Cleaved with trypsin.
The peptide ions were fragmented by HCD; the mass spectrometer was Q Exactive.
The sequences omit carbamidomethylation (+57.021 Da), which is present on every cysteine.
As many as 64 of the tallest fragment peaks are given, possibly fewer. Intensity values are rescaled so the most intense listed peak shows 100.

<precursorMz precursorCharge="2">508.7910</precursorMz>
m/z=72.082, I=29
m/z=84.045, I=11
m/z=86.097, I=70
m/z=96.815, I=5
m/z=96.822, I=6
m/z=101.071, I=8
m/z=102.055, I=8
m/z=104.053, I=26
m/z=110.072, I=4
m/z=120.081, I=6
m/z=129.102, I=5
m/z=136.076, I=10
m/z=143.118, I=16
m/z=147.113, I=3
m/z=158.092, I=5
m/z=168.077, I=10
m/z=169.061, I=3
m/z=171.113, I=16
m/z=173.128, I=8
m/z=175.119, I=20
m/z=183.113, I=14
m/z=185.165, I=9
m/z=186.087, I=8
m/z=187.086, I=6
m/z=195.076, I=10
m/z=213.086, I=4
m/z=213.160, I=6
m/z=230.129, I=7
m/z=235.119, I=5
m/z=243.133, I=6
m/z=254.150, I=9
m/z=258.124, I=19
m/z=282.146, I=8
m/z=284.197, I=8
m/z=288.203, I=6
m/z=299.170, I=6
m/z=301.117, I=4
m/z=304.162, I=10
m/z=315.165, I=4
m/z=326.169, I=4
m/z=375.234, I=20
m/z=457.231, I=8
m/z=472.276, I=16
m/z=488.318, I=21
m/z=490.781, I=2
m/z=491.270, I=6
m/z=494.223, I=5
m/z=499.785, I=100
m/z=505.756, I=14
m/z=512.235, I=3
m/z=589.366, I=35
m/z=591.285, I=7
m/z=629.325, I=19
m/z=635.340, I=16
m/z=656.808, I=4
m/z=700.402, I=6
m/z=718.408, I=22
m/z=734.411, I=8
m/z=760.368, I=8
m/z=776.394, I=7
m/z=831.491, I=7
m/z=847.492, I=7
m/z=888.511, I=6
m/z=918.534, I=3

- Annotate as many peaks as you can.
  175.119  y1
288.203  y2
375.234  y3
488.318  y4
589.366  y5
718.408  y6
831.491  y7
888.511  y8
186.087  b2
299.170  b3
700.402  y6-H2O
168.077  b2-H2O
169.061  b2-NH3
282.146  b3-NH3
512.235  b5-NH3
101.071  a1
158.092  a2
499.785  precursor-H2O^2+
143.118  int. GL-CO
171.113  int. GL
243.133  int. LE
84.045  E-H2O immonium
86.097  L/I immonium
102.055  E immonium

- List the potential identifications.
  1. QGLETLSLR - 99%